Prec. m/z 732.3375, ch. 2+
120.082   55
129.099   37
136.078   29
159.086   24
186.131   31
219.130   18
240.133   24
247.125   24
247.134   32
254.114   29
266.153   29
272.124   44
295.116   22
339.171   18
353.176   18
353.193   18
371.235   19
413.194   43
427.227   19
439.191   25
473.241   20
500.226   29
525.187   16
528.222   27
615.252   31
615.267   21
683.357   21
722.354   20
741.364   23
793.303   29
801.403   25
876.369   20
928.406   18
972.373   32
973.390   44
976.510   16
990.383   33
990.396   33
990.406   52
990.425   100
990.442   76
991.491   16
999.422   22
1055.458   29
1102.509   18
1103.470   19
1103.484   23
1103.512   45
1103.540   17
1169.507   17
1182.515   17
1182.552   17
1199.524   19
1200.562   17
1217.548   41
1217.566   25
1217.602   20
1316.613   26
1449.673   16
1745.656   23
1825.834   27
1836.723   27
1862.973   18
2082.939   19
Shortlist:
  SPSVEDFGGNINVE | high, 99%
Monoisotopic mass: 1462.6576 Da; Bonds covered: 8 of 13; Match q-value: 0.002; Organism: Homo sapiens; Order taken from the database: S1-S3, V4-E5, F7-G9
Assignments:
| m/z | ion |
|---|---|
| 120.082 | Imm-F |
| 247.125 | y2 |
| 254.114 | b3-H2O |
| 272.124 | b3 |
| 353.176 | b4-H2O |
| 500.226 | b5 |
| 615.267 | b6 |
| 876.369 | b9 |
| 973.390 | b10-NH3 |
| 990.425 | b10 |
| 1103.512 | b11 |
| 1199.524 | b12-H2O |
| 1217.548 | b12 |
| 1316.613 | b13 |

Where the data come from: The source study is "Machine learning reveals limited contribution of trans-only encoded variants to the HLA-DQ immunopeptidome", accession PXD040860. Organism of origin: Homo sapiens. Digestion enzyme: none used. Measurements were performed with TripleTOF 5600 as the instrument.